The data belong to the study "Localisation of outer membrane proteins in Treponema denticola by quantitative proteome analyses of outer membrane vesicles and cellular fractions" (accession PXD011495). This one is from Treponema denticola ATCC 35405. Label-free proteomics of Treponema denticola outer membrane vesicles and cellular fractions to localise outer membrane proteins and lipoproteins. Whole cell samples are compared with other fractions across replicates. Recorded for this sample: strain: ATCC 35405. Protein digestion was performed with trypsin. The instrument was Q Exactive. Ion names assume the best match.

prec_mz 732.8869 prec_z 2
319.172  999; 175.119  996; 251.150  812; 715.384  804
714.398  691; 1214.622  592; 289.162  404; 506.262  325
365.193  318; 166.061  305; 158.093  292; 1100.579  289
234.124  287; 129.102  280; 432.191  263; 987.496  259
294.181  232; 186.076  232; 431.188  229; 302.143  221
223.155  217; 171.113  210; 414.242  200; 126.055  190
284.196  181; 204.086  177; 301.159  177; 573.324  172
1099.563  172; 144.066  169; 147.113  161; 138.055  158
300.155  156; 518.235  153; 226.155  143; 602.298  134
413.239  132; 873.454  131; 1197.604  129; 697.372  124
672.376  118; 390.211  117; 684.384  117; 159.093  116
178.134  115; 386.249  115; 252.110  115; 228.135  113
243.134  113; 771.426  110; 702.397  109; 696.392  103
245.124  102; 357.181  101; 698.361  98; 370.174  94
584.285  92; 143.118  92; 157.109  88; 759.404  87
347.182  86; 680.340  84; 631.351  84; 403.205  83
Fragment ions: 175.119 (y1); 390.211 (y3); 631.351 (y5); 759.404 (y6); 873.454 (y7); 987.496 (y8); 1100.579 (y9); 1214.622 (y10); 251.150 (b2); 365.193 (b3); 157.109 (y1-H2O); 158.093 (y1-NH3); 1197.604 (y10-NH3); 347.182 (b3-H2O); 223.155 (a2)
Best match: LHNLNNQIQSQR, confident
Molecular formula: C60H101N23O20; Precursor error: -0.1 ppm; Bonds covered: 8 of 11; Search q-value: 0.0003; Taxon: Treponema denticola; Precursor neutral mass: 1463.759 Da; Stretches of unproven order: L1-H2, I8-Q9, S10-Q11